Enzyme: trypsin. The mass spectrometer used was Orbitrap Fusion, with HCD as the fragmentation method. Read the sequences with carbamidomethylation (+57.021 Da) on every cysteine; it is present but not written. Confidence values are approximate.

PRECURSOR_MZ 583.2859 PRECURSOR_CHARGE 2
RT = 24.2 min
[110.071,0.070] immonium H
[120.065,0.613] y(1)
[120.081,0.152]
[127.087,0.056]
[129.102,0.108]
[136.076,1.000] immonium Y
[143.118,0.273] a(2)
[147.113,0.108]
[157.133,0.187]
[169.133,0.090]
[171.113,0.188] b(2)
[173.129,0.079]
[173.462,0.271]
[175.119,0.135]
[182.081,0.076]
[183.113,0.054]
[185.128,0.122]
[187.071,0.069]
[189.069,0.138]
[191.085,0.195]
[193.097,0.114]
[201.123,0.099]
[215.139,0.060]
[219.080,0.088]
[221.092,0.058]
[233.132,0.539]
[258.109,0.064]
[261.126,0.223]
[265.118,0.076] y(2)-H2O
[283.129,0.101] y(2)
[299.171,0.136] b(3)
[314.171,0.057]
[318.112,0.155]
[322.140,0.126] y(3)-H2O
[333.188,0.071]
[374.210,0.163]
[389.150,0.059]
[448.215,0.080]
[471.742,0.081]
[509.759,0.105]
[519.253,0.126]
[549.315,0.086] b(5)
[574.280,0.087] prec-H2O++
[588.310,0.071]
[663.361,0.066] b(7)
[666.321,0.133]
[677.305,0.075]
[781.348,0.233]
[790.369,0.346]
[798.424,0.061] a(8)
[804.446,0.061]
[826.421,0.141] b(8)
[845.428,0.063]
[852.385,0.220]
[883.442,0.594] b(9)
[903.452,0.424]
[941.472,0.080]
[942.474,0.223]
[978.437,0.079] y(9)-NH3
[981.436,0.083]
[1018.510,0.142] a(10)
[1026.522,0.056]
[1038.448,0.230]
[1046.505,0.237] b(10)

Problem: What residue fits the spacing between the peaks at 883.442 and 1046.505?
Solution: Difference 163.063, in line with tyrosine (Y) (residue mass 163.063).

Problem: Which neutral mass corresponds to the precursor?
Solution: The m/z less the proton mass (1.00728), all multiplied by 2, is 1164.557 Da.

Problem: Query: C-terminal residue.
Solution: T = threonine.

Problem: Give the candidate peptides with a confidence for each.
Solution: AVQLHGGYGYT - 95%

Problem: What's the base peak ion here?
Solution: m/z 136.076 is assigned as immonium Y, that is, the immonium ion of tyrosine.

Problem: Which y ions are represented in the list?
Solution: y1 and y2.

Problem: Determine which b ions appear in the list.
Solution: b2, b3, b5, b7, b8, b9 and b10.